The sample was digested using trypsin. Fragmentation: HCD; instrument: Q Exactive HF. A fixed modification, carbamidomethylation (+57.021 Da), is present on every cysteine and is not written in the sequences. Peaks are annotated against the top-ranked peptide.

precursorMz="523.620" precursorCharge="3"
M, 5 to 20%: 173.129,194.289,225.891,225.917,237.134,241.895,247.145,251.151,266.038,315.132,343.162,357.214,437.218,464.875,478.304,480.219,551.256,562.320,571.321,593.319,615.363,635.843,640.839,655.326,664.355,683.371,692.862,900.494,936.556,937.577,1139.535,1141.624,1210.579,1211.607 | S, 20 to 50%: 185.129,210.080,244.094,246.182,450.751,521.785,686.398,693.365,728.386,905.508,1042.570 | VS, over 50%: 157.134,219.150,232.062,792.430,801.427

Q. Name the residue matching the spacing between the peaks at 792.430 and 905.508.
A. Observed 113.078, residue mass 113.084, matched to leucine or isoleucine (L/I).

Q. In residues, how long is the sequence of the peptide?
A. The peptide has 14 residues.

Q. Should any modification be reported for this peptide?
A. No, nothing to report.

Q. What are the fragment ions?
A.
246.182 → y(2)
792.430 → y(7)
905.508 → y(8)
1042.570 → y(9)
521.785 → y(9)++
1141.624 → y(10)
571.321 → y(10)++
635.843 → y(11)++
692.862 → y(12)++
728.386 → y(13)++
185.129 → b(2)
357.214 → y(3)-H2O
562.320 → y(10)-H2O++
157.134 → a(2)
315.132 → internal ANE
343.162 → internal NEV
480.219 → internal NEVH
693.365 → y(12)++ isotope

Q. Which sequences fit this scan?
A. LANEVHIGNFVEVK 0.99

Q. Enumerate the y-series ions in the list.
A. y2, y7, y8, y9, y10, y11, y12 and y13.

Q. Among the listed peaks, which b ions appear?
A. b2.